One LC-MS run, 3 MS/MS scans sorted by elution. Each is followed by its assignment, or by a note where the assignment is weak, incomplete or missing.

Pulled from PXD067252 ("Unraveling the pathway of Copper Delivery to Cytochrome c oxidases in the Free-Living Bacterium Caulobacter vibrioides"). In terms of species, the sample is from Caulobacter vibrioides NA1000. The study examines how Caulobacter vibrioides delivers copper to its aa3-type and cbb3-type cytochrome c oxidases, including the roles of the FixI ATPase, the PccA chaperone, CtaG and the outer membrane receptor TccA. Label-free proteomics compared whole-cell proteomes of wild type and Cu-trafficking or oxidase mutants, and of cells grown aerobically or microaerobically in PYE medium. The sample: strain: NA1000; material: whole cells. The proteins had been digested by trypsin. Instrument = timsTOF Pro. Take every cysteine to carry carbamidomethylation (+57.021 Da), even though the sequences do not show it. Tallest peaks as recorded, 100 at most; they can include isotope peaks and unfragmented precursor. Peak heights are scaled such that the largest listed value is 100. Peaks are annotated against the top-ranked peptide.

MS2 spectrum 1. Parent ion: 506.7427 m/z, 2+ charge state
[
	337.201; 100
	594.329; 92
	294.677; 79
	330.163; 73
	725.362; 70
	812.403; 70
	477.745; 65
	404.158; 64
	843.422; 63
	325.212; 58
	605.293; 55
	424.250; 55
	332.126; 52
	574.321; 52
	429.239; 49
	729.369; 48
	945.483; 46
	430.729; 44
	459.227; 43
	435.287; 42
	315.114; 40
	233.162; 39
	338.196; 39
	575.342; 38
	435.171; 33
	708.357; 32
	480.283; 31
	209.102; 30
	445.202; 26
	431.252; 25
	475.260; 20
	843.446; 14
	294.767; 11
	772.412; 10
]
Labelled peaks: 480.283 (y4), 594.329 (y5 +N), 725.362 (y6 +M), 812.403 (y7 +S)
Match: EASMNAYVK, high, 90%
Molecular formula: C43H69N11O15S
Error: +1.3 ppm
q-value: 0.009
Neutral mass: 1011.471 Da

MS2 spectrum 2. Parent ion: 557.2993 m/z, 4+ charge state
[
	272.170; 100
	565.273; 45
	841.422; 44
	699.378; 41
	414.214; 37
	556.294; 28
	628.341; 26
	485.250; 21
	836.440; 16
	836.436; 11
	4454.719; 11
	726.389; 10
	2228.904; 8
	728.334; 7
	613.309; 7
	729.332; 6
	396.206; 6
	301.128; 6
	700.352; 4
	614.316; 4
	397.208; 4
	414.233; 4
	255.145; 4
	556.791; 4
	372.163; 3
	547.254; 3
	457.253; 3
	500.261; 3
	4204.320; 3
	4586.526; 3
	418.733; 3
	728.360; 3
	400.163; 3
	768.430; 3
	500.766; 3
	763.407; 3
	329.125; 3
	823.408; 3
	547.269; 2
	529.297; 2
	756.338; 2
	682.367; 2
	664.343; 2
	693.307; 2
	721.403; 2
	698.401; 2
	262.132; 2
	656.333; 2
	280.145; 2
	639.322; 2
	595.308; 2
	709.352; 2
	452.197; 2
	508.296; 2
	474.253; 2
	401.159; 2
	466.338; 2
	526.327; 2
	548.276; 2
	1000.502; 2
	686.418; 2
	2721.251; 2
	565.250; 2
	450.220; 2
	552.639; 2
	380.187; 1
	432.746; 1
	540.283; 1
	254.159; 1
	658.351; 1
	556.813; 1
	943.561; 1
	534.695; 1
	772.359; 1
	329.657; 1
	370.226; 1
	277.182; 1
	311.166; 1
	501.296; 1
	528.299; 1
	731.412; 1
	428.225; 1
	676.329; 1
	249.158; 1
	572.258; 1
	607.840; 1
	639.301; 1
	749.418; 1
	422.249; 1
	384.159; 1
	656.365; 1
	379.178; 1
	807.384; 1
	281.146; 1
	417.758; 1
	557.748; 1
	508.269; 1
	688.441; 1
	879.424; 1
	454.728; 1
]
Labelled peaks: no assignments
Match: unassigned
Neutral mass: 2225.168 Da
Part of the spectrum fits: LYHAAGLDPR, 2+, precursor 556.80. Ions: 272.170 (y2), 414.214 (b3), 485.250 (b4), 613.309 (b6), 628.341 (y6), 699.378 (y7), 726.389 (b7), 836.436 (y8), 841.422 (b8)

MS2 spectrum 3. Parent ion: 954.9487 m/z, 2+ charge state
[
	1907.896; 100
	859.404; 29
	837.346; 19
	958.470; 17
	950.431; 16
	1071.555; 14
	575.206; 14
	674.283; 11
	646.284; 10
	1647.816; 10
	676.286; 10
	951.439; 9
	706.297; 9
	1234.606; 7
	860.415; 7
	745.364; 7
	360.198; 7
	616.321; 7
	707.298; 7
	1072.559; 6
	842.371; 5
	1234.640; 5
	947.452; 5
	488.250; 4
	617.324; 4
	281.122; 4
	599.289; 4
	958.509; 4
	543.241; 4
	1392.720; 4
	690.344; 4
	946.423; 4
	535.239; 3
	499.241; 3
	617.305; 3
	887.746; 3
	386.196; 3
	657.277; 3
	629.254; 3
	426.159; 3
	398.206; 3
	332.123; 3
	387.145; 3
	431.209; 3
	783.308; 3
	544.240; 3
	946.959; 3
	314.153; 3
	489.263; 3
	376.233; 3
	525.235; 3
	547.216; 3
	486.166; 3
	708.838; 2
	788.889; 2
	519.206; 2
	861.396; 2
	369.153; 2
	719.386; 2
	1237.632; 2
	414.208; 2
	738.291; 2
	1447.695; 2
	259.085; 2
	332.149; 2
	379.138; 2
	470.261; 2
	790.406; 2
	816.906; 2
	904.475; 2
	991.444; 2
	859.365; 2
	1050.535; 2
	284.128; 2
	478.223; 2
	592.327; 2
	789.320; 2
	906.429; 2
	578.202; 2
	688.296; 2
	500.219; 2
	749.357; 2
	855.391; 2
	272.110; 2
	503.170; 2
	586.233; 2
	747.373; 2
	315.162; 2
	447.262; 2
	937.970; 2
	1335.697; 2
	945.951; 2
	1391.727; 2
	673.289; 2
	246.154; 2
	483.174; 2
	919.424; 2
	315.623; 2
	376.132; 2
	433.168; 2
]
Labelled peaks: no assignments
Match: none found
Neutral mass: 1907.883 Da
Part of the spectrum fits: MEAEGGVYLVNEQQNAR, 2+, precursor 954.45. Ions: 246.154 (y2), 360.198 (y3), 674.283 (b7), 745.364 (y6), 837.346 (b8), 859.404 (y7), 950.431 (b9), 958.470 (y8), 1071.555 (y9), 1647.816 (y15)